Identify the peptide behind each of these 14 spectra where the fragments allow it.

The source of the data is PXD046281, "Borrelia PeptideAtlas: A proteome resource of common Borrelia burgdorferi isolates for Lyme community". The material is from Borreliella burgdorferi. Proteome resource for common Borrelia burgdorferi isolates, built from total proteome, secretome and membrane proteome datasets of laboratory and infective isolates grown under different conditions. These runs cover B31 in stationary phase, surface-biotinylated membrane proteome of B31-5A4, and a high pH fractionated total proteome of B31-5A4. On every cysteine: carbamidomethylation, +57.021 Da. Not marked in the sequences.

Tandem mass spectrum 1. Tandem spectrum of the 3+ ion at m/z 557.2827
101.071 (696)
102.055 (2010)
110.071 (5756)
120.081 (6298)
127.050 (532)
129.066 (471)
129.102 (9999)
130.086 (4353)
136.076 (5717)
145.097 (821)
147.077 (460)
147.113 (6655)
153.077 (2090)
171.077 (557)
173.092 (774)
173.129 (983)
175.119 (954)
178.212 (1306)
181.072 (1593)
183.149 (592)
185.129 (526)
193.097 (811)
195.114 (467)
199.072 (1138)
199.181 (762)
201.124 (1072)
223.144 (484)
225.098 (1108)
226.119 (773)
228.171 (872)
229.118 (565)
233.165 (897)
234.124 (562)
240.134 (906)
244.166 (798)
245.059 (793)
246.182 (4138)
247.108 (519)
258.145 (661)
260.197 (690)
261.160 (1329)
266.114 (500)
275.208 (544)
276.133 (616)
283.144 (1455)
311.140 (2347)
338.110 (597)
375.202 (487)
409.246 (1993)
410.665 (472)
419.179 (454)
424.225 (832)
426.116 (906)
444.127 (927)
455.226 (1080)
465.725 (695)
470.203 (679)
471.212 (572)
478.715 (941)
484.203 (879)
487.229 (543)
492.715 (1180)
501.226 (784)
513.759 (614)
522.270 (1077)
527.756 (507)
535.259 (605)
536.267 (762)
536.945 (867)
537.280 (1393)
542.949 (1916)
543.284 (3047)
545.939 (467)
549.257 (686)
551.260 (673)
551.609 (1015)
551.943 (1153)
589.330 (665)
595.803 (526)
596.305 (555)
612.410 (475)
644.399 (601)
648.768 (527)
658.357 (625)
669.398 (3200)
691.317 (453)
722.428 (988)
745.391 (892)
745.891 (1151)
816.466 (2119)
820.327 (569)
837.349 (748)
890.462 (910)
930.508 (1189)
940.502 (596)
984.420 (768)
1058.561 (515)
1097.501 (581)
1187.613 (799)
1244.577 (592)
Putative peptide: [+42.0106]-HSSKEQNFIFYVK as its M+1 isotope (prob. 0.85)
Intensity explained: 48%
Peak labels: 147.113 y1, 246.182 y2, 409.246 y3, 669.398 y5, 816.466 y6, 930.508 y7, 1058.561 y8, 1187.613 y9, 658.357 y10^2+, 745.391 y12^2+, 129.102 y1-H2O, 130.086 y1-NH3, 228.171 y2-H2O, 375.202 int. NFI, 424.225 int. IFY, 522.270 int. NFIF, 101.071 Q immonium, 102.055 E immonium, 110.071 H immonium, 120.081 F immonium, 136.076 Y immonium, 745.891 y12^2+ iso1

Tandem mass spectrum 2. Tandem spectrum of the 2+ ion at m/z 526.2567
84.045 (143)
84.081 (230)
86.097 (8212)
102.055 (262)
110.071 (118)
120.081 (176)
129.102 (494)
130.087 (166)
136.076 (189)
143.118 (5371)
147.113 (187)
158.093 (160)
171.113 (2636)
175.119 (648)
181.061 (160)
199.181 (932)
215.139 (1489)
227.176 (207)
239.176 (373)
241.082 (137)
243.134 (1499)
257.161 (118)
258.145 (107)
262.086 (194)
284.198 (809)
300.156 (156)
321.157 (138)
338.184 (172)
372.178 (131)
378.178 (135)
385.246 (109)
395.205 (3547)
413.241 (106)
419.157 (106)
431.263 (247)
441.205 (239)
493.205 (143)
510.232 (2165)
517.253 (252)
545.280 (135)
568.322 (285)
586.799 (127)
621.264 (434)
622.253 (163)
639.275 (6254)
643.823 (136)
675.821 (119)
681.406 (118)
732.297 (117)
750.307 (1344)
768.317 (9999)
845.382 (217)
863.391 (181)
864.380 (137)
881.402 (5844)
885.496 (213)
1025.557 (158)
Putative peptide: unassigned

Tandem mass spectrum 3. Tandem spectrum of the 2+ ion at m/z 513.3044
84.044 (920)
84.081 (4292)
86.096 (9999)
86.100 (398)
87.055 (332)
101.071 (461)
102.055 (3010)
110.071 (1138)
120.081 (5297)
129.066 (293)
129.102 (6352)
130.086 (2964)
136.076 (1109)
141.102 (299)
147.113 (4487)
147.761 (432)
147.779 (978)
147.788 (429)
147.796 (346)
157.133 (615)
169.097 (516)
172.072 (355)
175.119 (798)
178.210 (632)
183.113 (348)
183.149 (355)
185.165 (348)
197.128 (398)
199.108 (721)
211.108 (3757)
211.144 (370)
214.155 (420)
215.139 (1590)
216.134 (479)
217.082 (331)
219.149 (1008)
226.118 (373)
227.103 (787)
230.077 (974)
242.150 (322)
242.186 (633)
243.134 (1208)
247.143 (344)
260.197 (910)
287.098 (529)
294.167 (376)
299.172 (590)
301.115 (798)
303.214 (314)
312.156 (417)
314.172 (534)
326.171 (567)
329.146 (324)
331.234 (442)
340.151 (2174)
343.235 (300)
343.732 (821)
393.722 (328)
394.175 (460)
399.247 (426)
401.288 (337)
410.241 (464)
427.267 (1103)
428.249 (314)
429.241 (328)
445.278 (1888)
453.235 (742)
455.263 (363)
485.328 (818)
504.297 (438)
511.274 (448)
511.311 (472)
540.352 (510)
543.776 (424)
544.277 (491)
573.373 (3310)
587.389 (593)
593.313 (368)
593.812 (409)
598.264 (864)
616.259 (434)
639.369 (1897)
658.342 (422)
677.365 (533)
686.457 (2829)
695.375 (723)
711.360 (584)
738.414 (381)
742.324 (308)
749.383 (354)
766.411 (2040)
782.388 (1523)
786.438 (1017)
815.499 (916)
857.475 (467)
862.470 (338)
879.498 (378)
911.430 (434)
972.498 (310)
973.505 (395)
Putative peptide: none found

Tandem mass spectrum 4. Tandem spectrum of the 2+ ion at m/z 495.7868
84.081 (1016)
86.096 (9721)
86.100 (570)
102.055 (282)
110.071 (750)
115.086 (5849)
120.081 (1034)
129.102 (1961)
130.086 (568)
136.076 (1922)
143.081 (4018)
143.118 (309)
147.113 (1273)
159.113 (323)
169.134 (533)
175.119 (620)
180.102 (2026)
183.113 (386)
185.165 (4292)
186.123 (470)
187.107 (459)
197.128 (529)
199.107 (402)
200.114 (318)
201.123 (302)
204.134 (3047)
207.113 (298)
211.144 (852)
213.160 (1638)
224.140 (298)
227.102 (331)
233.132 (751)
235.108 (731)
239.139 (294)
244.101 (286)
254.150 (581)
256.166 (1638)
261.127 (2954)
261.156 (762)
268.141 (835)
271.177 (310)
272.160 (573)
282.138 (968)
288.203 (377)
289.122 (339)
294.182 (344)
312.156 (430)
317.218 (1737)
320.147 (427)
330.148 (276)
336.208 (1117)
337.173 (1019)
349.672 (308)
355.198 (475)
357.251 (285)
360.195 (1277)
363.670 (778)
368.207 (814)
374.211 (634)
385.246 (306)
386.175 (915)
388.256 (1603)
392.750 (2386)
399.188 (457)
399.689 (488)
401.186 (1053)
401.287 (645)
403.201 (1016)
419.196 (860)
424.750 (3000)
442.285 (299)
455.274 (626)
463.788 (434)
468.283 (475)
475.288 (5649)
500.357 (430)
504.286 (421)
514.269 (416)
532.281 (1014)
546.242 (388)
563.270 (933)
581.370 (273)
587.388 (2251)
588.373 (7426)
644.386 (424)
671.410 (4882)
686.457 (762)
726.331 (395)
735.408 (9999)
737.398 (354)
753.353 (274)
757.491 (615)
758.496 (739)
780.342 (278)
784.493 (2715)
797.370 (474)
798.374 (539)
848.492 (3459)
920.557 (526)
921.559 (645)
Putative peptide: [+42.0106]-VIM[+15.9949]ISALGK as its M+1 isotope (prob. 0.90)
Intensity explained: 52%
Peak labels: 147.113 y1, 204.134 y2, 317.218 y3, 388.256 y4, 475.288 y5, 588.373 y6, 735.408 y7, 368.207 y7^2+, 848.492 y8, 424.750 y8^2+, 129.102 y1-H2O, 130.086 y1-NH3, 186.123 y2-H2O, 187.107 y2-NH3, 671.410 y7-CH4SO, 336.208 y7-CH4SO^2+, 784.493 y8-CH4SO, 392.750 y8-CH4SO^2+, 374.211 a3, 254.150 int. ISA-H2O, 272.160 int. ISA, 385.246 int. ISAL, 419.196 int. M[+15.9949]ISA, 84.081 K-NH3 immonium, 86.096 L/I immonium

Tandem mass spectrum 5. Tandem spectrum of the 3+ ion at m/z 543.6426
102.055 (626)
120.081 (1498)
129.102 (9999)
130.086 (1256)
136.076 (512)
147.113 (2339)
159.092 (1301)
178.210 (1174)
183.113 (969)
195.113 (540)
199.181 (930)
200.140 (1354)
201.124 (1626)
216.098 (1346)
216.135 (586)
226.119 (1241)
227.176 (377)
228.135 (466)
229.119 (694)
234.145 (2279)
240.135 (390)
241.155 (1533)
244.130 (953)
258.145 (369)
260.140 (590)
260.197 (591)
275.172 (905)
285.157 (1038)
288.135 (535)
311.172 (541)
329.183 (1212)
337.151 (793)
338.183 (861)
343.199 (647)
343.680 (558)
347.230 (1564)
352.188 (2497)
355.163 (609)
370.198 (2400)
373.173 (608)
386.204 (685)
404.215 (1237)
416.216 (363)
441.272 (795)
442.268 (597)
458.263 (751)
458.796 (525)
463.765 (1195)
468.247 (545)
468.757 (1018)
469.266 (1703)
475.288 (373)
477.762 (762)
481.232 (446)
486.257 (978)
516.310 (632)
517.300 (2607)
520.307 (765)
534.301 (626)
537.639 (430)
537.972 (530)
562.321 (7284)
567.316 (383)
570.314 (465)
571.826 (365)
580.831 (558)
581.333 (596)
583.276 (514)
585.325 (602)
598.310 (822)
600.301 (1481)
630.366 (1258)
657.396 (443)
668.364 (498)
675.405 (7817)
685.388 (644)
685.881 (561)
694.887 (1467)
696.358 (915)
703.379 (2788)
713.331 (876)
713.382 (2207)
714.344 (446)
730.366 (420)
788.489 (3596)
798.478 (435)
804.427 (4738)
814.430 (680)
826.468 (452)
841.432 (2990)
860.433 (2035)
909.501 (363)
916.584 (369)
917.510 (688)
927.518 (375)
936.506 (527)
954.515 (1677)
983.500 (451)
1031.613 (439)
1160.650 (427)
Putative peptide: N[+0.9840]IKN[+0.9840]QLLQLLTNKS (prob. 0.70); else N[+0.9840]IKNQ[+0.9840]LLQLLTNKS (prob. 0.10); else NIKN[+0.9840]Q[+0.9840]LLQLLTNKS (prob. 0.05)
Peak labels for the first candidate: 234.145 y2, 562.321 y5, 675.405 y6, 229.119 b2, 600.301 b5, 713.382 b6, 826.468 b7, 477.762 b8^2+, 216.135 y2-H2O, 657.396 y6-H2O, 583.276 b5-NH3, 696.358 b6-NH3, 468.757 b8-H2O^2+, 201.124 a2, 685.388 a6, 798.478 a7, 537.639 prec-H2O^3+, 537.972 prec-NH3^3+, 311.172 int. LTN-H2O, 329.183 int. LTN, 442.268 int. LLTN

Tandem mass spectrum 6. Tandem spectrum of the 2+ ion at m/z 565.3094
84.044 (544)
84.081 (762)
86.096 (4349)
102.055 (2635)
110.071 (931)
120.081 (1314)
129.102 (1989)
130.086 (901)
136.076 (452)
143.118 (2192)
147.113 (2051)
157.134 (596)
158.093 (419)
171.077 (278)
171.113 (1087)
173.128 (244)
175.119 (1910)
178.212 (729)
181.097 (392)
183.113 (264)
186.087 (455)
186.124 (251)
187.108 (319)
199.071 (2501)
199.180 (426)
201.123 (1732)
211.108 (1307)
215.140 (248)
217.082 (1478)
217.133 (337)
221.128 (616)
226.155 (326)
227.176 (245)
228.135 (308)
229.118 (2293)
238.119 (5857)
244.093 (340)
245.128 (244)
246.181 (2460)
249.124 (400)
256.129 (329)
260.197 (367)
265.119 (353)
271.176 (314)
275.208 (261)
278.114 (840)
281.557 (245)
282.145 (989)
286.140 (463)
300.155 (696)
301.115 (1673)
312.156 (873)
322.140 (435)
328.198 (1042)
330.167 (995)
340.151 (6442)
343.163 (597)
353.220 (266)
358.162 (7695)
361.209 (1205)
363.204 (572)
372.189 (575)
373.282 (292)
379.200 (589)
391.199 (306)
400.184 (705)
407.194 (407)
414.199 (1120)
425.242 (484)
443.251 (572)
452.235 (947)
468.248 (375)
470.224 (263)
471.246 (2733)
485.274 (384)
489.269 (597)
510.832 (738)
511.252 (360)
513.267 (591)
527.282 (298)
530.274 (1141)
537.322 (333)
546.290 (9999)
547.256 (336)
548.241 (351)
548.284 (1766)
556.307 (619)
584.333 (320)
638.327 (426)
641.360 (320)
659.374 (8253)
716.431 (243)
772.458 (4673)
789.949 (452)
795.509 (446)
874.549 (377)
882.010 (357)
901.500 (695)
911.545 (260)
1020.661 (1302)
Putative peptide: [+42.0106]-SVELGLDNIK (prob. 0.45); else [+42.0106]-SEVLGLDNIK (prob. 0.25)
Peak labels for the first candidate: 147.113 y1, 260.197 y2, 489.269 y4, 659.374 y6, 772.458 y7, 901.500 y8, 229.118 b2, 358.162 b3, 471.246 b4, 129.102 y1-H2O, 130.086 y1-NH3, 211.108 b2-H2O, 340.151 b3-H2O, 102.055 a1, 201.123 a2, 330.167 a3, 443.251 a4, 556.307 prec-H2O^2+, 143.118 int. LG-CO, 171.113 int. LG, 228.135 int. NI, 282.145 int. ELG-H2O, 286.140 int. GLD, 300.155 int. ELG, 343.163 int. LDN, 400.184 int. GLDN, 84.044 E-H2O immonium, 84.081 K-NH3 immonium, 86.096 L/I immonium

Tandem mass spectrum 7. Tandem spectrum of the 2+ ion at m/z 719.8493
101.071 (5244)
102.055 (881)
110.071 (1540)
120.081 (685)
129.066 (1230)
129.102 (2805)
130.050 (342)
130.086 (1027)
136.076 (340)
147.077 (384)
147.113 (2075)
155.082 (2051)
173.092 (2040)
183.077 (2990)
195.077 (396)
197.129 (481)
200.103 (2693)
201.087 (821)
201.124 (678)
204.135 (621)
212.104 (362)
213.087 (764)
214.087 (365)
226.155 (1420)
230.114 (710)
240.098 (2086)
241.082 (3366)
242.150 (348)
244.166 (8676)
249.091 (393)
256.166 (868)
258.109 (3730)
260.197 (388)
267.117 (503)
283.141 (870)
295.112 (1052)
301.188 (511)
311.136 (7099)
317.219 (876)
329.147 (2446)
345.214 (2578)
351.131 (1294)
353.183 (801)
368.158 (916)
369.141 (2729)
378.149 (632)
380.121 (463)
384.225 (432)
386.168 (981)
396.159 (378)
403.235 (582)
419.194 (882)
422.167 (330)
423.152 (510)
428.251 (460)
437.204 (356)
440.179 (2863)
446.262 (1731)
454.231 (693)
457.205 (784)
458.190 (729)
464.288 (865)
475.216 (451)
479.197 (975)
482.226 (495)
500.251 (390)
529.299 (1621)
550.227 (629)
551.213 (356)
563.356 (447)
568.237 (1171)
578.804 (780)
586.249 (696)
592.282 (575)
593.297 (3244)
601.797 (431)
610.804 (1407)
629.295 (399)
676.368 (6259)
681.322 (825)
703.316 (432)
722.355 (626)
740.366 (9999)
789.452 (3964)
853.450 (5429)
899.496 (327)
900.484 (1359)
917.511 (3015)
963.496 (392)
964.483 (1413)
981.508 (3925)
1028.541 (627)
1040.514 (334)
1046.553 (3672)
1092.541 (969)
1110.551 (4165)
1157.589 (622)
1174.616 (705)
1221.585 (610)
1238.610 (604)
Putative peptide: EAQEQIFM[+15.9949]TTPK (prob. 0.99)
Precursor mass error: +2.1 ppm
Intensity explained: 76%
Peak labels: 147.113 y1, 244.166 y2, 345.214 y3, 446.262 y4, 593.297 y5, 740.366 y6, 853.450 y7, 981.508 y8, 1110.551 y9, 1238.610 y10, 201.087 b2, 329.147 b3, 458.190 b4, 586.249 b5, 129.102 y1-H2O, 130.086 y1-NH3, 226.155 y2-H2O, 428.251 y4-H2O, 529.299 y5-CH4SO, 676.368 y6-CH4SO, 722.355 y6-H2O, 789.452 y7-CH4SO, 917.511 y8-CH4SO, 963.496 y8-H2O, 964.483 y8-NH3, 1046.553 y9-CH4SO, 1092.541 y9-H2O, 1174.616 y10-CH4SO, 1221.585 y10-NH3, 610.804 y10-H2O^2+, 183.077 b2-H2O, 311.136 b3-H2O, 440.179 b4-H2O, 568.237 b5-H2O, 681.322 b6-H2O, 102.055 a1, 173.092 a2, 200.103 int. AQ, 230.114 int. QE-CO, 240.098 int. QE-H2O, 242.150 int. QI, 249.091 int. M[+15.9949]T, 258.109 int. QE, 267.117 int. FM[+15.9949]-CO, 295.112 int. FM[+15.9949], 368.158 int. QEQ-H2O, 378.149 int. FM[+15.9949]T-H2O, 386.168 int. QEQ, 396.159 int. FM[+15.9949]T, 457.205 int. AQEQ, 101.071 Q immonium, 120.081 F immonium

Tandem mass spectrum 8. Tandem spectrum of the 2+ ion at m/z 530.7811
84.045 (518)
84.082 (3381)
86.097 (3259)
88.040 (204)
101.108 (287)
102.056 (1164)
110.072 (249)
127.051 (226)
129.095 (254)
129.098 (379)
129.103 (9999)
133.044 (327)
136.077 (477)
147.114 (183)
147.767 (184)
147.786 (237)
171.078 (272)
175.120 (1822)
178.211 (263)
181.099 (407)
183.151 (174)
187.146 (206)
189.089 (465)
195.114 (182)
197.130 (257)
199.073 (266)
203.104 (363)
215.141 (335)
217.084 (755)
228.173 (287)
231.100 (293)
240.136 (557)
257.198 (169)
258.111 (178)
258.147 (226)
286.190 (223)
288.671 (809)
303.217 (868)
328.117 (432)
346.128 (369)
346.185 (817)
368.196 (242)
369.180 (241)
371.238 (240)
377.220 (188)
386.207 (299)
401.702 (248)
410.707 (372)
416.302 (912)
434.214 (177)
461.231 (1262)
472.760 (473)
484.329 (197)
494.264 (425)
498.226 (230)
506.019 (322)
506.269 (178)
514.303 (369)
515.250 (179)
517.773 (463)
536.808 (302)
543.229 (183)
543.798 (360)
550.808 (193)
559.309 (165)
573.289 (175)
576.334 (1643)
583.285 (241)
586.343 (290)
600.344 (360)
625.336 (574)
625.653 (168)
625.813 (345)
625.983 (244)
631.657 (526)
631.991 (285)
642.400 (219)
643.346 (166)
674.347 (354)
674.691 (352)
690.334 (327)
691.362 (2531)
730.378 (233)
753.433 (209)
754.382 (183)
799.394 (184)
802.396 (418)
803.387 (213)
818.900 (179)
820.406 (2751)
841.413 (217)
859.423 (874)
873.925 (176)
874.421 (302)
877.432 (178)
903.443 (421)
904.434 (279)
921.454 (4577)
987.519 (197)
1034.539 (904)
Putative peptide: no peptide assigned

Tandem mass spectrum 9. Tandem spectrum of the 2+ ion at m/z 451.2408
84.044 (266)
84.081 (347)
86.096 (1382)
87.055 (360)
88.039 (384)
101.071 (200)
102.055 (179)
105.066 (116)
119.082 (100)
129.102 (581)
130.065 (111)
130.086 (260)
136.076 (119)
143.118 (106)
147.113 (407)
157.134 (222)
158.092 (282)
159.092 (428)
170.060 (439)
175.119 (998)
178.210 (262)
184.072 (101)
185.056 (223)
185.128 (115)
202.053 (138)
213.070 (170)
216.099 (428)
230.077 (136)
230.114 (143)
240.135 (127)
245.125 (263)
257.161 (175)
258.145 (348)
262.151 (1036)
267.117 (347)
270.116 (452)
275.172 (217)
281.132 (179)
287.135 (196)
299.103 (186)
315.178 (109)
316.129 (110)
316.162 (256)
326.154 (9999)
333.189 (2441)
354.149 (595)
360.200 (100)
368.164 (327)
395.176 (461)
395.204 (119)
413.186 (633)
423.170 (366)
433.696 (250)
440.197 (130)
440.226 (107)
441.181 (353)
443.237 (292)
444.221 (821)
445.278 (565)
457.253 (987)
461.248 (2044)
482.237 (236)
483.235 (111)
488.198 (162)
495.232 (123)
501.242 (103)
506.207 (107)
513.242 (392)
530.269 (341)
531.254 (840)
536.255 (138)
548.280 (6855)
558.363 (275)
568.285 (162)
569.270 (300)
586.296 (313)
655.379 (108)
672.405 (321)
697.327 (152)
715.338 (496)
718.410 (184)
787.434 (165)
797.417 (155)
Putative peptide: none found

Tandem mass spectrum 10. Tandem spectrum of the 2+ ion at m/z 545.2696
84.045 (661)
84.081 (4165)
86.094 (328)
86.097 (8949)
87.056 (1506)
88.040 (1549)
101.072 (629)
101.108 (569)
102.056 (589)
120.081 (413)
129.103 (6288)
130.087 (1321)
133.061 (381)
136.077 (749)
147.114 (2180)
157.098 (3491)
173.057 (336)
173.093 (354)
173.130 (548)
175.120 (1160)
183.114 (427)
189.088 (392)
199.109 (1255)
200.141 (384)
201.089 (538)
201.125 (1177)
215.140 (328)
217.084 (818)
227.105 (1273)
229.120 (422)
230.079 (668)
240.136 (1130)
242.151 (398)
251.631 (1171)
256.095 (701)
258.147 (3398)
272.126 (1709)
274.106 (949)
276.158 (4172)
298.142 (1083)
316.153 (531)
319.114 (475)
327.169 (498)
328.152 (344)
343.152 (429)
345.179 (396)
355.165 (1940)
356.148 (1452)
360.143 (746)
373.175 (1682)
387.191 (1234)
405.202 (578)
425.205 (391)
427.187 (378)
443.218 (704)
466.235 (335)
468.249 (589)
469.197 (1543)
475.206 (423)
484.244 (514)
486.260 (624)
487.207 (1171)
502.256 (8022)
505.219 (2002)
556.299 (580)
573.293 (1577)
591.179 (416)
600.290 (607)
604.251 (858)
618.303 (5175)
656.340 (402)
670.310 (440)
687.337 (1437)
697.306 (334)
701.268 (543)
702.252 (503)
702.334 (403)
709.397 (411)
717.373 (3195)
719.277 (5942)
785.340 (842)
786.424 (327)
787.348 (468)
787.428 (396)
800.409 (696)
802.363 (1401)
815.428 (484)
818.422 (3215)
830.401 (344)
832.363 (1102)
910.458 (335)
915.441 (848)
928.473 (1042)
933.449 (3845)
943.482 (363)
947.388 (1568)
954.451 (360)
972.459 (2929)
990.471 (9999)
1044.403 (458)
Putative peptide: VGDLGN[+0.9840]VTADK (prob. 0.90)
Precursor mass error: -9.5 ppm
Intensity explained: 43%
Peak labels: 147.114 y1, 818.422 y8, 933.449 y9, 990.471 y10, 157.098 b2, 272.126 b3, 656.340 b7, 130.087 y1-NH3, 316.153 y3-NH3, 258.147 y5-H2O^2+, 687.337 y7-H2O, 800.409 y8-H2O, 915.441 y9-H2O, 972.459 y10-H2O, 129.103 a2, 373.175 int. GN[+0.9840]VT, 387.191 int. N[+0.9840]VTA, 84.081 K-NH3 immonium, 86.097 L/I immonium, 88.040 D immonium, 101.108 K immonium

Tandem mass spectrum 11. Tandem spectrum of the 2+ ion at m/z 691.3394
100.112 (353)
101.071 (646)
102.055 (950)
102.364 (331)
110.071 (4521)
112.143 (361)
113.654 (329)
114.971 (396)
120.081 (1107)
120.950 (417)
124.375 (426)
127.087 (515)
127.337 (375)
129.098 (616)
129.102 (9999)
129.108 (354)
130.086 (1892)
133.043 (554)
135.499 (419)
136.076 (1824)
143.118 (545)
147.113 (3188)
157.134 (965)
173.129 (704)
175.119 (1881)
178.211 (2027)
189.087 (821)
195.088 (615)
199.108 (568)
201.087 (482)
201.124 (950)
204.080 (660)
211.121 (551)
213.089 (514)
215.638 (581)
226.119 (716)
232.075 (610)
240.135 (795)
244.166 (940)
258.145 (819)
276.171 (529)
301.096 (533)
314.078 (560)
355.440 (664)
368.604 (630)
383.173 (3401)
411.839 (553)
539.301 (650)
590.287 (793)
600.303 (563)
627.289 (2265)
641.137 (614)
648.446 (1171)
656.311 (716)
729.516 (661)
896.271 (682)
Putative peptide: no reliable match

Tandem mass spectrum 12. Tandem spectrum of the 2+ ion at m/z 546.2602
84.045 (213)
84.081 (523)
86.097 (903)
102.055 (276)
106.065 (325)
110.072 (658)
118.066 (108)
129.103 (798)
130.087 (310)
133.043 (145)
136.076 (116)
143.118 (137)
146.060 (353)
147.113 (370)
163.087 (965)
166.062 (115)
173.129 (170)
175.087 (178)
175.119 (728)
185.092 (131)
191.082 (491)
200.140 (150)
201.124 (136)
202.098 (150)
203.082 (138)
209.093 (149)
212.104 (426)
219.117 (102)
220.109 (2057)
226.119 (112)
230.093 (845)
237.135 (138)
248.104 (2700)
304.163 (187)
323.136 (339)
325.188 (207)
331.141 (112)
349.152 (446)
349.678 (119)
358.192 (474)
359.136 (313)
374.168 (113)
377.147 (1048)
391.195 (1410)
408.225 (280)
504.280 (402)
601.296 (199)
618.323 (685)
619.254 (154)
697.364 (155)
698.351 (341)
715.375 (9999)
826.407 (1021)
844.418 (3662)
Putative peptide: [+42.0106]-W[+15.9949]EPNISER as its M+3 isotope (prob. 0.99)
Intensity explained: 59%
Peak labels: 175.119 y1, 304.163 y2, 391.195 y3, 504.280 y4, 618.323 y5, 715.375 y6, 358.192 y6^2+, 844.418 y7, 374.168 y3-NH3, 601.296 y5-NH3, 697.364 y6-H2O, 698.351 y6-NH3, 349.678 y6-NH3^2+, 826.407 y7-H2O, 173.129 int. IS-CO, 201.124 int. IS, 212.104 int. PN, 325.188 int. PNI, 84.045 E-H2O immonium, 86.097 L/I immonium, 102.055 E immonium

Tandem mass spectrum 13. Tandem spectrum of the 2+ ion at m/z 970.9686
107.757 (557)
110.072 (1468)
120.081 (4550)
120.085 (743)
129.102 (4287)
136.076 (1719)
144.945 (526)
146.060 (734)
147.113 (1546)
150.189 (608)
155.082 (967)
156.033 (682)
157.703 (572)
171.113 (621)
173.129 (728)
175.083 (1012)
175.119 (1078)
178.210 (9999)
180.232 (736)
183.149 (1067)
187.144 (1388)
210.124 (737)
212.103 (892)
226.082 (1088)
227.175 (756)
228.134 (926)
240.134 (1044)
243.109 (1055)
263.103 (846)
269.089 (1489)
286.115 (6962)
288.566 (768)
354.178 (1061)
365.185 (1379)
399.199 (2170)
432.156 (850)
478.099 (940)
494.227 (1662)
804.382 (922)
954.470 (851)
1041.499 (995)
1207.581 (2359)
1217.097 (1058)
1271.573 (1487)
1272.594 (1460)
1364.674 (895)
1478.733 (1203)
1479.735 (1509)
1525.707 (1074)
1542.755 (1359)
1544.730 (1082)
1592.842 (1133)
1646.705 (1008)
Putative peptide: not identified

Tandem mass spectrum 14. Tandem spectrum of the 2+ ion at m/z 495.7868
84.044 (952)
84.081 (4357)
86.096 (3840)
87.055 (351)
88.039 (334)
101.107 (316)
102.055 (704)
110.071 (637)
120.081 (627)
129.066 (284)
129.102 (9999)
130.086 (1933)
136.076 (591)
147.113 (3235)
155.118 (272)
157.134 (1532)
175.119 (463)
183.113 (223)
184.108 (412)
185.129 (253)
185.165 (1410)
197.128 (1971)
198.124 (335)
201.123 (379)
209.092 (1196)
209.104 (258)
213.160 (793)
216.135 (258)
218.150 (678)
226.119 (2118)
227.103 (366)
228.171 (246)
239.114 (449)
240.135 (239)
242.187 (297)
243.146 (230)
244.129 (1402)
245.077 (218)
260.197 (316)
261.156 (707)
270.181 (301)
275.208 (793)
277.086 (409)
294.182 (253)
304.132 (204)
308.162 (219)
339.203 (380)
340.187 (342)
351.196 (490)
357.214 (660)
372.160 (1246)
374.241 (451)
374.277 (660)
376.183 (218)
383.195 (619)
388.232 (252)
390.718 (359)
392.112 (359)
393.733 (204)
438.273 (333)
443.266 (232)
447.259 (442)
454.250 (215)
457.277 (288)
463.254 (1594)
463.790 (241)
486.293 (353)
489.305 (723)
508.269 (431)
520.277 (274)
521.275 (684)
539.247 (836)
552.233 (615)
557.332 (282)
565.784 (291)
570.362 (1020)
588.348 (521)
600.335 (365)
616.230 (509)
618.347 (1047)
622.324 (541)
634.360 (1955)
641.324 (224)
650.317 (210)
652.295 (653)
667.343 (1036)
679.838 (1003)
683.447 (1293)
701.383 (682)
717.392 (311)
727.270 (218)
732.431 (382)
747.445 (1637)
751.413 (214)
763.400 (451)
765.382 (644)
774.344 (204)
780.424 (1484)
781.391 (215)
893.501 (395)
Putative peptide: DKILM[+15.9949]GVAK (prob. 0.99)
Precursor mass error: +1.1 ppm
Intensity explained: 49%
Peak labels: 147.113 y1, 218.150 y2, 374.241 y4, 521.275 y5, 634.360 y6, 747.445 y7, 438.273 y8^2+, 244.129 b2, 357.214 b3, 129.102 y1-H2O, 130.086 y1-NH3, 201.123 y2-NH3, 457.277 y5-CH4SO, 570.362 y6-CH4SO, 683.447 y7-CH4SO, 226.119 b2-H2O, 227.103 b2-NH3, 339.203 b3-H2O, 340.187 b3-NH3, 88.039 a1, 216.135 a2, 463.790 prec-CH4SO^2+, 304.132 int. M[+15.9949]GV, 84.081 K-NH3 immonium, 86.096 L/I immonium, 101.107 K immonium